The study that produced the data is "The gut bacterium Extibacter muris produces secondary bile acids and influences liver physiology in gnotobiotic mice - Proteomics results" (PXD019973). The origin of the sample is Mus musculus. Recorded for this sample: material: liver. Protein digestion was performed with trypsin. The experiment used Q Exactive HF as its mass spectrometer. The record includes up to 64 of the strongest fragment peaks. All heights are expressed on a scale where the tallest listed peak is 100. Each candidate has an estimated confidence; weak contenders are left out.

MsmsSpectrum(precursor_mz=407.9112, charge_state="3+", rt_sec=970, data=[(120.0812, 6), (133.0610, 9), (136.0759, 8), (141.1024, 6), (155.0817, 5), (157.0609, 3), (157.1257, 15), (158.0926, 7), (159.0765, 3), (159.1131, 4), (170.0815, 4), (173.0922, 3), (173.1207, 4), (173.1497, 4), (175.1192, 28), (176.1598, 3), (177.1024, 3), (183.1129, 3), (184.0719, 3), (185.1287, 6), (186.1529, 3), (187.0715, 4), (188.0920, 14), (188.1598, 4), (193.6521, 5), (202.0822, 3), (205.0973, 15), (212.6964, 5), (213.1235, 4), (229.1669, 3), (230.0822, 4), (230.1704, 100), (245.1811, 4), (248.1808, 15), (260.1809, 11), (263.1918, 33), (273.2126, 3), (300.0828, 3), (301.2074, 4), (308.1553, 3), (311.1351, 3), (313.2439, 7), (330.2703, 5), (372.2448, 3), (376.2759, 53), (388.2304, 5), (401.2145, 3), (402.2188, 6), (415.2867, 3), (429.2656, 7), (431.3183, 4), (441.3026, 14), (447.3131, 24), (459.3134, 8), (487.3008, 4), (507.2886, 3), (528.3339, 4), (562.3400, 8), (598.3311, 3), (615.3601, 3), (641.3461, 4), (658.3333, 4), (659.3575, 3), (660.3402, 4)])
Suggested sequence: K[TMT6plex]TSNDAK[TMT6plex] 0.60; alternatively other 0.40
Precursor neutral mass: 1220.712 Da
Fragment assignments: 230.17 -> intact tag, 330.27 -> a1+, 376.28 -> y1+, 431.32 -> a2+, 441.30 -> b2-H2O+, 447.31 -> y2+, 459.31 -> b2+, 528.33 -> b3-H2O+, 562.34 -> y3+, 659.36 -> y4-NH3+